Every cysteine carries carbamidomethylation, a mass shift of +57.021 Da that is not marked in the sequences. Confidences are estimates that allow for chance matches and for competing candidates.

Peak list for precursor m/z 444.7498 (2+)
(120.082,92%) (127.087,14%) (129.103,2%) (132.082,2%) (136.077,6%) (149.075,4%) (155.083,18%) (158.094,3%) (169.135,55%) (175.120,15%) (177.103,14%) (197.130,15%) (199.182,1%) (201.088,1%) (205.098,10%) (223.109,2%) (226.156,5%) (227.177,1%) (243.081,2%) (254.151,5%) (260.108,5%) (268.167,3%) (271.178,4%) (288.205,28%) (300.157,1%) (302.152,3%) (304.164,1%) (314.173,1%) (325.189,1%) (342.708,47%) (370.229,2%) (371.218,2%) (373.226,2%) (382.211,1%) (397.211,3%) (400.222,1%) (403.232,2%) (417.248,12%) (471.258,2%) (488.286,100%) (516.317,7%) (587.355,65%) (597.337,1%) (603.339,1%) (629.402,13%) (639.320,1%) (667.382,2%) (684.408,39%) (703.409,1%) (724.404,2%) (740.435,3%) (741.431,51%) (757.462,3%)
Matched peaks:
| m/z | ion |
|---|---|
| 175.120 | y1+ |
| 288.205 | y2+ |
| 417.248 | y3+ |
| 488.286 | y4+ |
| 587.355 | y5+ |
| 684.408 | y6+ |
| 342.708 | y6++ |
| 741.431 | y7+ |
| 371.218 | y7++ |
| 205.098 | b2+ |
| 302.152 | b3+ |
| 158.094 | y1-NH3+ |
| 271.178 | y2-NH3+ |
| 400.222 | y3-NH3+ |
| 471.258 | y4-NH3+ |
| 667.382 | y6-NH3+ |
| 724.404 | y7-NH3+ |
| 177.103 | a2+ |
| 127.087 | int. GP-CO |
| 155.083 | int. GP |
| 169.135 | int. PV-CO |
| 197.130 | int. PV |
| 201.088 | int. AE |
| 254.151 | int. GPV |
| 268.167 | int. PVA |
| 300.157 | int. VAE |
| 314.173 | int. AEL |
| 325.189 | int. GPVA |
| 397.211 | int. PVAE |
| 120.082 | imm F |
Peptide call: FGPVAELR
Reliability: 99%
Calculated monoisotopic mass: 887.4865 Da
Bond coverage: 7 of 7
Precursor neutral mass: 887.485 Da
Order not fixed by the main ion series: none

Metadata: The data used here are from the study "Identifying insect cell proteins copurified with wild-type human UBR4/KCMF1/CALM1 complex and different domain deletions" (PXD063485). Sample: Trichoplusia ni. The sample: strain: High Five cells; material: purified recombinant human UBR4/KCMF1/CALM1 complex with copurified insect proteins; extract: HisTrap affinity and size-exclusion purification. Protease: trypsin. Instrument and fragmentation method: Orbitrap Exploris 480, HCD.